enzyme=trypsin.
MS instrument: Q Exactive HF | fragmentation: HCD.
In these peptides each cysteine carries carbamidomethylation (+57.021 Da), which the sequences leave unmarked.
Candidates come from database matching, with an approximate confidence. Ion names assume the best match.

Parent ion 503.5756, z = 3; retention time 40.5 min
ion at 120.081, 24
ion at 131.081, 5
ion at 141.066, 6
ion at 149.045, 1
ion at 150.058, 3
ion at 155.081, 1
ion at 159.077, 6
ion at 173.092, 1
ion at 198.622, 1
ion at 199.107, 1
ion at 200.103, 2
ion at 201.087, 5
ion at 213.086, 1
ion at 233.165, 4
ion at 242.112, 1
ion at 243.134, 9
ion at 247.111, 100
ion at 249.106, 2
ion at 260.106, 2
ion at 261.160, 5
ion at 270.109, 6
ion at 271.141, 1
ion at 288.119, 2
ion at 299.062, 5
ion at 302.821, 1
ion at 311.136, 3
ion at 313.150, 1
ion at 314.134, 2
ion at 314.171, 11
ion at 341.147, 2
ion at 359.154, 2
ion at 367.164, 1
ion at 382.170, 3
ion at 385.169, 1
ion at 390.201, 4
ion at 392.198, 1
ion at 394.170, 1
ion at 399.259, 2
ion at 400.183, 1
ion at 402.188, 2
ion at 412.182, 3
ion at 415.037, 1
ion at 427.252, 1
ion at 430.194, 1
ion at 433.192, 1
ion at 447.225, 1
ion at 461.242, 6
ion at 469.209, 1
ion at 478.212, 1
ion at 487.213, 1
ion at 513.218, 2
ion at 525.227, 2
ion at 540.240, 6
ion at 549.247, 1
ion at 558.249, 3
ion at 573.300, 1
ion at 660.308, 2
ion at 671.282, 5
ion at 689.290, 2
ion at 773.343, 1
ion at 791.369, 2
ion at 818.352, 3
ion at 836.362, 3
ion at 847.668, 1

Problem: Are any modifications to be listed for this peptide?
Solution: No, there is none to report.

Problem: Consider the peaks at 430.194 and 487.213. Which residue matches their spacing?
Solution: Here the gap is 57.019, a match for glycine (G) with its residue mass of 57.021.

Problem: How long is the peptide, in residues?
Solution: Residue count: 15.

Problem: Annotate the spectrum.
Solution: 150.058 y_1 +M, 247.111 y_2 +P, 159.077 b_2 +GT, 288.119 b_3 +E, 359.154 b_4 +A, 430.194 b_5 +A, 487.213 b_6 +G, 558.249 b_7 +A, 689.290 b_8 +M, 836.362 b_9 +F, 141.066 b_2-H2O, 270.109 b_3-H2O, 341.147 b_4-H2O, 412.182 b_5-H2O, 469.209 b_6-H2O, 540.240 b_7-H2O, 671.282 b_8-H2O, 818.352 b_9-H2O, 131.081 a_2, 173.092 EA-CO internal, 200.103 AAG internal, 201.087 EA internal, 233.165 FL-CO internal, 243.134 LE internal, 260.106 GAM internal, 261.160 FL internal, 271.141 AAGA internal, 314.171 LEA internal, 390.201 FLE internal, 392.198 MFL internal, 427.252 LEAI internal, 461.242 FLEA internal, 120.081 imm(F)

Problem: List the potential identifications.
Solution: GTEAAGAMFLEAIPM [high]

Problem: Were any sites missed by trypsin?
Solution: None present.

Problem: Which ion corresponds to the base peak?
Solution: The peak at m/z 247.111 belongs to y_2, i.e. the last 2 residues (PM), charge 1+.